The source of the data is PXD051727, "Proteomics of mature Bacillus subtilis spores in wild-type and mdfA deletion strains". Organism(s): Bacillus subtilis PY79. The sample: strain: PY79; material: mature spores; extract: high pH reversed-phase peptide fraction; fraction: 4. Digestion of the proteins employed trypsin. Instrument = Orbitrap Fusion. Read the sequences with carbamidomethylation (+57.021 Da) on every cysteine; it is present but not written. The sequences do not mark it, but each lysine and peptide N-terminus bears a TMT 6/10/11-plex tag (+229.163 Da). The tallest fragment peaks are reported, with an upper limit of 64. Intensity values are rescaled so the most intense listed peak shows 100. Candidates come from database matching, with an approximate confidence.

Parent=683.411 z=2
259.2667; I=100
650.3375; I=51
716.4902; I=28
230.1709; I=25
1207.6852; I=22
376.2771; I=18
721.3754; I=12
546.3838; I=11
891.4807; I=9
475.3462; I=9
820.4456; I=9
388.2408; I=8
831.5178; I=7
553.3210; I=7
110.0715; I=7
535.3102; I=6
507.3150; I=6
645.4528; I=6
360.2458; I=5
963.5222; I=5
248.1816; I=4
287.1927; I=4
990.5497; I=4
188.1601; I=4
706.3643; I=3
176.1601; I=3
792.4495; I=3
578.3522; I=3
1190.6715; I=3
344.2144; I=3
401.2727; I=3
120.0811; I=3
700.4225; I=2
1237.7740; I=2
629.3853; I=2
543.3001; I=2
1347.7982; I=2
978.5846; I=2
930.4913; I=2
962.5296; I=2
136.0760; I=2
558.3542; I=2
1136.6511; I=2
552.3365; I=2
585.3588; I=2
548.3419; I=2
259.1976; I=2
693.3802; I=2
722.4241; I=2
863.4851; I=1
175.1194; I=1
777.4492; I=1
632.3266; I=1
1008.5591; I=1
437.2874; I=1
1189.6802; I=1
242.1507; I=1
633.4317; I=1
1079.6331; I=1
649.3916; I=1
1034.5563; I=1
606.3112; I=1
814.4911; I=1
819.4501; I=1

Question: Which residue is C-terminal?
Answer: Lysine, K.

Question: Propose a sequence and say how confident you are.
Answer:
#1 GTFN[+0.9840]AVAVK - high

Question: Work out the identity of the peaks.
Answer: y1 +K (376.2771), y2 +V (475.3462), y3 +A (546.3838), y4 +V (645.4528), y5 +A (716.4902), y6 +N[+0.9840] (831.5178), y7 +F (978.5846), y8 +T (1079.6331), b1 +G (287.1927), b2 +T (388.2408), b3 +F (535.3102), b4 +N[+0.9840] (650.3375), b5 +A (721.3754), b6 +V (820.4456), b7 +A (891.4807), b8 +V (990.5497), y6-NH3 (814.4911), b4-H2O (632.3266), a1 (259.1976), a2 (360.2458), a3 (507.3150), a5 (693.3802), a6 (792.4495), a7 (863.4851), int AVA (242.1507), F immonium (120.0811), cleaved tag (230.1709)

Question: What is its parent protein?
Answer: Chaperonin GroEL (groEL, P28598), residues 267 to 275.

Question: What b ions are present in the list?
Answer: b1, b2, b3, b4, b5, b6, b7 and b8.

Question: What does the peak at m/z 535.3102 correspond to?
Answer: Peak at m/z 535.3102, assigned b3: the first 3 residues (GTF), charge 1+.

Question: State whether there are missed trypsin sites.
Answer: Count: 0.